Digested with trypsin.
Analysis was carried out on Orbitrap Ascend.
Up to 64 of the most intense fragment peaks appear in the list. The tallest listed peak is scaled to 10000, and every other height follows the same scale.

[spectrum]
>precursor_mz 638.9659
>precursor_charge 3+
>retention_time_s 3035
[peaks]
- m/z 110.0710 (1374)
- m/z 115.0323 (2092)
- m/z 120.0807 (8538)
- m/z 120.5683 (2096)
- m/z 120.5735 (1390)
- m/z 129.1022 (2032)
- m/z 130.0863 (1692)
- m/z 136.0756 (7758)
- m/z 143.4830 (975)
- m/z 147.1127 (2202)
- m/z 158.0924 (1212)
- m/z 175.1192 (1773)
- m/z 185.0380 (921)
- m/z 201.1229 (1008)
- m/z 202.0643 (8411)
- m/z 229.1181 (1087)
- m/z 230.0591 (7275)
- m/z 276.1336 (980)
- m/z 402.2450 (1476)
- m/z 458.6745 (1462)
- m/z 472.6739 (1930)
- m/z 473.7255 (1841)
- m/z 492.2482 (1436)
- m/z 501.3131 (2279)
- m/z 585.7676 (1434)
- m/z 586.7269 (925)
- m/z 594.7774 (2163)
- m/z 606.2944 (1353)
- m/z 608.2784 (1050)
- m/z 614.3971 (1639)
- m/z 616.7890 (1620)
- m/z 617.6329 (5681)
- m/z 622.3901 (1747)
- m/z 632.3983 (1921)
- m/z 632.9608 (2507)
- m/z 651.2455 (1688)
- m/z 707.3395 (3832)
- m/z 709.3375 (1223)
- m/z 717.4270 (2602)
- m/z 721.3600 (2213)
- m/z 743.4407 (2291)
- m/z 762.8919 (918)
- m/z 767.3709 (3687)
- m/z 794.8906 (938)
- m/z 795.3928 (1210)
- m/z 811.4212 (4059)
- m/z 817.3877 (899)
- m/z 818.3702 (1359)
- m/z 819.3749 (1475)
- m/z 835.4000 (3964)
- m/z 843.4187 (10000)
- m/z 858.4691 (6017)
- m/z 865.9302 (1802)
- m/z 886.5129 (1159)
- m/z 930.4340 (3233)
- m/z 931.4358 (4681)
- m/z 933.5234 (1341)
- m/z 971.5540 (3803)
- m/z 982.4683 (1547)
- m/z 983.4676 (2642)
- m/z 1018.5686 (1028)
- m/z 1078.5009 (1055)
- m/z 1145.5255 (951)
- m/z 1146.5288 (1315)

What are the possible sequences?
- C(cam)S(-h2o)PFGM(ox)EHLDEIVVQR (85%)
- another sequence or form (15%)

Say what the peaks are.
- y1, 175.1192
- y3, 402.2450
- y4, 501.3131
- y5, 614.3971
- y6, 743.4407
- y7, 858.4691
- y8, 971.5540
- y12++, 721.3600
- y13++, 794.8906
- y14++, 843.4187
- b2, 230.0591
- b8++, 472.6739
- b10++, 586.7269
- b11++, 651.2455
- y1-NH3, 158.0924
- y13-CH4SO++, 762.8919
- y14-CH4SO++, 811.4212
- a2, 202.0643
- precursor-CH4SO+++, 617.6329
- precursor-H2O+++, 632.9608
- LD-CO internal, 201.1229
- LD internal, 229.1181
- Imm-H, 110.0710
- Imm-F, 120.0807
- y13++ iso1, 795.3928

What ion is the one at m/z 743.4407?
m/z 743.4407 is assigned as y6, that is, the last 6 residues (EIVVQR), charge 1+.

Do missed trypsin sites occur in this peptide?
No missed sites.